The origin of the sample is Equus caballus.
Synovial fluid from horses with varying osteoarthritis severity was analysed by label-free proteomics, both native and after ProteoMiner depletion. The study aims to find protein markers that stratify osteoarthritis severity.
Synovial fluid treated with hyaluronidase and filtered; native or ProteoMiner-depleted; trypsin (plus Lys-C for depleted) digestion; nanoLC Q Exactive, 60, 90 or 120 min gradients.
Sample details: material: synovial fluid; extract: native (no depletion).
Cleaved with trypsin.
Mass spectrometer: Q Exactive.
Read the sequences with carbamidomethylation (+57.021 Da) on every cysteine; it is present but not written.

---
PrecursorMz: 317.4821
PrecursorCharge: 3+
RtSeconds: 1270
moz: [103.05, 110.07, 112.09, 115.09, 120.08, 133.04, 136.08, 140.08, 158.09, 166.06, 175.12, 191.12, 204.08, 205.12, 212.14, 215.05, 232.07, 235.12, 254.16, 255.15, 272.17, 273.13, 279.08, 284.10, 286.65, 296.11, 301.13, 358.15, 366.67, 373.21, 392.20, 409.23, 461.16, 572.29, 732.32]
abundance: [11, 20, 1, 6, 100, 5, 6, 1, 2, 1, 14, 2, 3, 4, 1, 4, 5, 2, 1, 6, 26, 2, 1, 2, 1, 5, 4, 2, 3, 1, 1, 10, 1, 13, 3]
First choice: FACYHPR
Assignment confidence: confident, 99%
Could also be: nothing close
Mass error: +1.7 ppm | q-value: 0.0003 | Order not fixed by the main ion series: F1-A2
Fragment assignments: 175.12 y1, 272.17 y2, 409.23 y3, 205.12 y3++, 572.29 y4, 286.65 y4++, 732.32 y5, 366.67 y5++, 158.09 y1-NH3, 254.16 y2-H2O, 255.15 y2-NH3, 392.20 y3-NH3, 358.15 y5-NH3++, 191.12 a2, 204.08 int(AC-CO), 232.07 int(AC), 235.12 int(HP), 273.13 int(YH-CO), 301.13 int(YH), 461.16 int(CYH), 110.07 immonium H, 112.09 immonium R-NH3, 120.08 immonium F, 133.04 immonium C(cam), 136.08 immonium Y